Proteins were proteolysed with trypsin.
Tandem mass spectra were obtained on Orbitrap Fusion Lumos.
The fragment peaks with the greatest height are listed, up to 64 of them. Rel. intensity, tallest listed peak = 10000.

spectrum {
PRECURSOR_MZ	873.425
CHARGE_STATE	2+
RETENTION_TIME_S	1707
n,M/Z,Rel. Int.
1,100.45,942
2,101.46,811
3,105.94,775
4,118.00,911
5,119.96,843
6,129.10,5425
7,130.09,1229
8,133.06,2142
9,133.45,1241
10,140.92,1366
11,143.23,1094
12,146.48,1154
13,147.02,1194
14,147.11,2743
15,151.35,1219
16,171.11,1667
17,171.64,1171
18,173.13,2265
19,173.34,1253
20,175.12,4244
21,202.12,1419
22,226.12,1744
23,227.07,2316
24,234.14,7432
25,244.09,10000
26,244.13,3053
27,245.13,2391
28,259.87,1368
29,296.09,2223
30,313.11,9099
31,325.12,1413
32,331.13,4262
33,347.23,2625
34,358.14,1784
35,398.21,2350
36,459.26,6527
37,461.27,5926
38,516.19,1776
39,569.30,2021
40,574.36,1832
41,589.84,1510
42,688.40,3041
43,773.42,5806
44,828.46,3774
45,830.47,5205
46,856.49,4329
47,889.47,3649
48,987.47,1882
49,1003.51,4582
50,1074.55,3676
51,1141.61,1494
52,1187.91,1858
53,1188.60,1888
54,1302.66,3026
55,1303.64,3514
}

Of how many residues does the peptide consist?
16 residues long.

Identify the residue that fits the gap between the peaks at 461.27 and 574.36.
Delta = 113.09; match: leucine or isoleucine (L/I) (residue mass 113.08).

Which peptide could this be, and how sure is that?
DQSLNNANSNNINISK (0.99)

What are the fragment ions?
y1-H2O: 129.10
y1-NH3: 130.09
y1: 147.11
b2-NH3: 227.07
y2: 234.14
b2: 244.09
b3-H2O: 313.11
b3: 331.13
y3: 347.23
y4: 461.27
y5: 574.36
y6: 688.40
y8: 889.47
y9: 1003.51
y10: 1074.55
y11: 1188.60

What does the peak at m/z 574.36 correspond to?
Peak at m/z 574.36, assigned y5: the last 5 residues (INISK), charge 1+.

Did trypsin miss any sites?
None were missed.

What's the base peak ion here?
m/z 244.09 is due to b2, that is, the first 2 residues (DQ), charge 1+.

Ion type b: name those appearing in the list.
b2 and b3.